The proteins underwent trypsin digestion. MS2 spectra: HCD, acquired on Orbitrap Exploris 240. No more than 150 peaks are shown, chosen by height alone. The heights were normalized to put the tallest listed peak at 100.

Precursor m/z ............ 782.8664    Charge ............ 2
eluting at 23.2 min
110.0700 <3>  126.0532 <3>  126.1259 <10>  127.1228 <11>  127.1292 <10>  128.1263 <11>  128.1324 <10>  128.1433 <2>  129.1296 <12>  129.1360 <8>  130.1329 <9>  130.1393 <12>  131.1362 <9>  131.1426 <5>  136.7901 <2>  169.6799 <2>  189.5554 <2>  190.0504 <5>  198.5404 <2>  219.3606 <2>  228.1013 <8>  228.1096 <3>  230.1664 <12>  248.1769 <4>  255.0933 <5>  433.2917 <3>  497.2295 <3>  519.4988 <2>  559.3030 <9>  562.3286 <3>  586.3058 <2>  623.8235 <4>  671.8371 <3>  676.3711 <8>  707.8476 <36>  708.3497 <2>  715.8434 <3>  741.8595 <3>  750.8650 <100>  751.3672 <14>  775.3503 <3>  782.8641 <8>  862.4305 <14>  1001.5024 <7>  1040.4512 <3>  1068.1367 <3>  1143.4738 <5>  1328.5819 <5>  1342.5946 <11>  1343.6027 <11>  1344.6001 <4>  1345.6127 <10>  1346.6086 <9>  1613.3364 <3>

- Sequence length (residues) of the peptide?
  11 amino acid residues.

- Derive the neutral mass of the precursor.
  Taking the proton mass 1.00728 off the m/z and then multiplying by 2 gives 1563.718 Da.

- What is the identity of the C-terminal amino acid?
  Lysine [K].

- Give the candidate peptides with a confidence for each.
  (+42.01)-M(+15.99)EEVRGENEGK(+229.16) (99%)

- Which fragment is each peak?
  433.2917 -> y2+, 562.3286 -> y3+, 676.3711 -> y4+, 862.4305 -> y6+, 559.3030 -> y8++, 623.8235 -> y9++, 190.0504 -> b1+, 1001.5024 -> y7-NH3+, 255.0933 -> b2-CH4SO+, 750.8650 -> precursor-CH4SO++, 782.8641 -> precursor++, 230.1664 -> whole tag, 126.1259 -> reporter ion, 127.1228 -> reporter ion, 127.1292 -> reporter ion, 128.1263 -> reporter ion, 128.1324 -> reporter ion, 129.1296 -> reporter ion, 129.1360 -> reporter ion, 130.1329 -> reporter ion, 130.1393 -> reporter ion, 131.1362 -> reporter ion, 131.1426 -> reporter ion, 751.3672 -> precursor-CH4SO++ isotope

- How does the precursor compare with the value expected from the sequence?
  Since the calculated m/z is 782.8774, the error works out to -14.0 ppm.

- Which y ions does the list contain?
  y2, y3, y4, y6, y8 and y9.